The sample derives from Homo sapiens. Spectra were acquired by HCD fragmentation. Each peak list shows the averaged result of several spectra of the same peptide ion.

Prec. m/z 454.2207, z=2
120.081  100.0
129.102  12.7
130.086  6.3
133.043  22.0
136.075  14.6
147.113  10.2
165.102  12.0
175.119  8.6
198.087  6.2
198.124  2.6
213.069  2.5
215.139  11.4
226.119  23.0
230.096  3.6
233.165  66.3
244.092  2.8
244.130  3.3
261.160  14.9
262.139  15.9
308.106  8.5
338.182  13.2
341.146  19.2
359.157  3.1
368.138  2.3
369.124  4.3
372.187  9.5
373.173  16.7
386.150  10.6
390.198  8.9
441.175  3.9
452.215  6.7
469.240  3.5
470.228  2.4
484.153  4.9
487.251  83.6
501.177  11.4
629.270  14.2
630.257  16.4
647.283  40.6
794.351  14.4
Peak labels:
m/z 147.113: y1 +K
m/z 262.139: y2 +D
m/z 390.198: y3 +Q
m/z 487.251: y4 +P
m/z 244.130: y4++
m/z 647.283: y5 +C[Carbamidomethyl]
m/z 794.351: y6 +F
m/z 261.160: b2 +LF
m/z 129.102: y1-H2O
m/z 130.086: y1-NH3
m/z 372.187: y3-H2O
m/z 373.173: y3-NH3
m/z 469.240: y4-H2O
m/z 470.228: y4-NH3
m/z 630.257: y5-NH3
m/z 629.270: b5-NH3
m/z 233.165: a2
m/z 198.124: internal PQ-CO
m/z 226.119: internal PQ
m/z 244.092: internal QD
m/z 308.106: internal FC[Carbamidomethyl]
m/z 341.146: internal PQD
m/z 386.150: internal C[Carbamidomethyl]PQ
m/z 501.177: internal C[Carbamidomethyl]PQD
m/z 120.081: immonium F
m/z 133.043: immonium C(cam)
Proposed peptide: LFC[Carbamidomethyl]PQDK
Assignment confidence: 0.99
Mods: carbamidomethylation on C3
Elemental formula: C40H62N10O12S
Calculated monoisotopic mass: 906.4269 Da